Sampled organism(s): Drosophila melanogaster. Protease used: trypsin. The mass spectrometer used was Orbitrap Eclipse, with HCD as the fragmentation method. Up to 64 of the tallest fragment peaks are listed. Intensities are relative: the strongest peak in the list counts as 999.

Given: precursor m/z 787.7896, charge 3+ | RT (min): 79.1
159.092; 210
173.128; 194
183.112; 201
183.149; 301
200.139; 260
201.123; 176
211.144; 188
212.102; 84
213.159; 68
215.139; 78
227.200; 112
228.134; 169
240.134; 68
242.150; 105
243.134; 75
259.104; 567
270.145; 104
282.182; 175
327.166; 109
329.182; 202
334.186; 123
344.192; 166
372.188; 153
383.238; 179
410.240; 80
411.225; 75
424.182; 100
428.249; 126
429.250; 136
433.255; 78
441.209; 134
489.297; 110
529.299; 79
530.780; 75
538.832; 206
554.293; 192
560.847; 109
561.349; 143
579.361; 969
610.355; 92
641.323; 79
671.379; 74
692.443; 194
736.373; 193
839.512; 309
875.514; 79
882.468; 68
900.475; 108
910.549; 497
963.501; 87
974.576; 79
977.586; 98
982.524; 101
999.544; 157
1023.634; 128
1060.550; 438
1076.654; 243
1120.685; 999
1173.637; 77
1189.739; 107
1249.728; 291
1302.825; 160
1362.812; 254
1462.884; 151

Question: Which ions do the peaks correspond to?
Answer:
m/z 1120.685: y10
m/z 579.361: y5
m/z 259.104: b3
m/z 910.549: y8
m/z 839.512: y7
m/z 183.149: int PI-CO
m/z 1249.728: y11
m/z 200.139: int NI-CO
m/z 1362.812: y12
m/z 329.182: int SLQ
m/z 183.112: int IS-H2O
m/z 692.443: y6
m/z 173.128: int IS-CO
m/z 554.293: b6-H2O
m/z 211.144: int PI
m/z 383.238: y3
m/z 201.123: int IS
m/z 282.182: int PIA
m/z 228.134: int NI
m/z 344.192: a4
m/z 999.544: b10
m/z 372.188: b4
m/z 561.349: y10^2 iso1
m/z 429.250: int PIAF
m/z 441.209: b5-H2O
m/z 1023.634: y9
m/z 428.249: int NISI
m/z 334.186: int PVH
m/z 560.847: y10^2
m/z 900.475: b9
m/z 242.150: int LQ
m/z 982.524: b10-NH3
m/z 641.323: b7-H2O
m/z 215.139: int LE-CO
m/z 433.255: int PVHV
m/z 243.134: int LE
m/z 411.225: int EPIA
m/z 882.468: b9-H2O
m/z 213.159: int VL

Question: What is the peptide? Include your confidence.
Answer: SGNISISLQVLEPIAFIPVHVK [high]